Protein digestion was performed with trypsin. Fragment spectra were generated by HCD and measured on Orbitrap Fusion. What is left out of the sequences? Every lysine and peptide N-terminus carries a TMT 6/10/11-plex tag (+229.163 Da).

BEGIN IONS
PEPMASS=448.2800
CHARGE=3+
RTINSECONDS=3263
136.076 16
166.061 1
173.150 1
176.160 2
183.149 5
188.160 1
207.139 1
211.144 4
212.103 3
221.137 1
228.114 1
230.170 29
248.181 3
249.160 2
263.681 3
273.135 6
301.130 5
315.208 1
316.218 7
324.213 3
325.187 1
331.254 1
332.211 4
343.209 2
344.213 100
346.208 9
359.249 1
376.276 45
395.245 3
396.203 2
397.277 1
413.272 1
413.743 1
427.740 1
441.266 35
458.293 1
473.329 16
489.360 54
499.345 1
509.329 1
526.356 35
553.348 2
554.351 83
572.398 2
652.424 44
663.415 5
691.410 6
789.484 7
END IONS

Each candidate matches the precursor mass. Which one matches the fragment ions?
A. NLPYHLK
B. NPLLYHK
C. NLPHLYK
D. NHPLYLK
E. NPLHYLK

E: NPLHYLK. The b and y ion matches total 7 for A, 6 for B, 8 for C, 7 for D and 11 for E.

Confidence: 0.99
Matched peaks: 136.076 = immonium Y | 183.149 = internal-PL-CO | 211.144 = internal-PL | 230.170 = tag ion | 273.135 = internal-HY-CO | 301.130 = internal-HY | 316.218 = a1+ | 344.213 = b1+ | 346.208 = b4++ | 359.249 = y1-NH3+ | 376.276 = y1+ | 395.245 = y4++ | 413.272 = a2+ | 427.740 = b5++ | 441.266 = b2+ | 489.360 = y2+ | 526.356 = a3+ | 554.351 = b3+ | 652.424 = y3+ | 663.415 = a4+ | 691.410 = b4+ | 789.484 = y4+